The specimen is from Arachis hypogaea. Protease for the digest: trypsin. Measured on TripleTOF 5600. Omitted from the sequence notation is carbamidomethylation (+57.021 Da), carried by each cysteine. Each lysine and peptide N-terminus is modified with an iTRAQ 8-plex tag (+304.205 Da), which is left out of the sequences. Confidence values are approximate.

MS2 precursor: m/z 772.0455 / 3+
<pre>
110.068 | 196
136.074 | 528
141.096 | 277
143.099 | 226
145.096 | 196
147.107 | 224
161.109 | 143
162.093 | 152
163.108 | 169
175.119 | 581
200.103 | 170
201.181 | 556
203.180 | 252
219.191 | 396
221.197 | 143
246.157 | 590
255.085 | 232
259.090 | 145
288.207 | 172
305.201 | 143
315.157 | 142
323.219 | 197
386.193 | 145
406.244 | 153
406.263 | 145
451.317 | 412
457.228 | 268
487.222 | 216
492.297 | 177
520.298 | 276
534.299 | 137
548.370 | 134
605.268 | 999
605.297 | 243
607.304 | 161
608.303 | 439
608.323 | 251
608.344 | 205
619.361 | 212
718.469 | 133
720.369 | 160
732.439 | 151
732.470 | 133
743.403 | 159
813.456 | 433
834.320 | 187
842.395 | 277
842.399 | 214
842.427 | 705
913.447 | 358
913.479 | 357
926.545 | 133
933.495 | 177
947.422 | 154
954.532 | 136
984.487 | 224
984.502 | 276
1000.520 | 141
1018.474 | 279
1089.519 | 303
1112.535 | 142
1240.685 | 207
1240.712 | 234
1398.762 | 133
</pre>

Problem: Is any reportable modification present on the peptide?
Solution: None to report.

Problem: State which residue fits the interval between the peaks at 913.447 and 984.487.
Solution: The gap is 71.040, which matches alanine (A), residue mass 71.037.

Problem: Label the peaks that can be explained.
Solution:
175.119 y1 +R
605.268 y5
947.422 y8 +LND
1018.474 y9 +A
1089.519 y10 +A
406.263 b1 +T
608.323 b3 +SD
842.427 b5 +YA
913.447 b6 +A
984.487 b7 +A
1112.535 b8 +Q
136.074 Y immonium

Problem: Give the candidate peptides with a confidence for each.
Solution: TSDYAAAQLAALNDPSMDR
Estimated confidence: 99%

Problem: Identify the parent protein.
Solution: PUM-HD domain-containing protein (Ahy_A08g039146, A0A445BVE3), residues 574 to 592; the same sequence is also encoded elsewhere (other genes: 3).

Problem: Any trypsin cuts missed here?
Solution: No site was missed.